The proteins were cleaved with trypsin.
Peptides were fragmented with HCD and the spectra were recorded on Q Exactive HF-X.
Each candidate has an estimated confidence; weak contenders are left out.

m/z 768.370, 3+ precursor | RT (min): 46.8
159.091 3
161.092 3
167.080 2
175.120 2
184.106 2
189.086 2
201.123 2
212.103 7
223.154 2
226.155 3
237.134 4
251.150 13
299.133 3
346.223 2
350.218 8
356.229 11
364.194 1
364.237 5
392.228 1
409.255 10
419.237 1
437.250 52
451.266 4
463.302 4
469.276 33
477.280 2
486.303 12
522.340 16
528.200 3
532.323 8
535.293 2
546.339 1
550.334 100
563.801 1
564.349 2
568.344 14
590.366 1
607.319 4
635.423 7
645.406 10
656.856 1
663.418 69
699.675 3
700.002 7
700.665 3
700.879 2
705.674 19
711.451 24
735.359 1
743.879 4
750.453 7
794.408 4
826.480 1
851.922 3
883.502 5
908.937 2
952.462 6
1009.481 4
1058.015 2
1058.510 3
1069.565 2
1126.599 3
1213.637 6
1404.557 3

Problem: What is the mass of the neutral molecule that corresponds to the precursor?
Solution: 2302.088 Da, i.e. (m/z − 1.00728) × 3.

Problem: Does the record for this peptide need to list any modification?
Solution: Nope.

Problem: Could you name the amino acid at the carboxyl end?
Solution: Arginine [R].

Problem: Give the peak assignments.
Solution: 175.120 (y1 +R), 486.303 (y4 +PTL), 711.451 (y6 +PK), 356.229 (y6^2+), 826.480 (y7 +D), 883.502 (y8 +G), 1069.565 (y9 +W), 535.293 (y9^2+), 1126.599 (y10 +G), 563.801 (y10^2+), 1213.637 (y11 +S), 607.319 (y11^2+), 656.856 (y12^2+ +V), 743.879 (y14^2+ +SS), 794.408 (y15^2+ +T), 851.922 (y16^2+ +D), 908.937 (y17^2+ +N), 952.462 (y18^2+ +S), 1009.481 (y19^2+ +N), 1058.015 (y20^2+ +P), 705.674 (y20^3+), 189.086 (b2 +TS), 469.276 (y4-NH3), 161.092 (a2), 299.133 (int. SPN), 159.091 (Imm-W), 1058.510 (y20^2+ isotope)

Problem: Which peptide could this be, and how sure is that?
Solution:
* TSPNSNDTSSVSGWGDPKPTLR, confident, 99%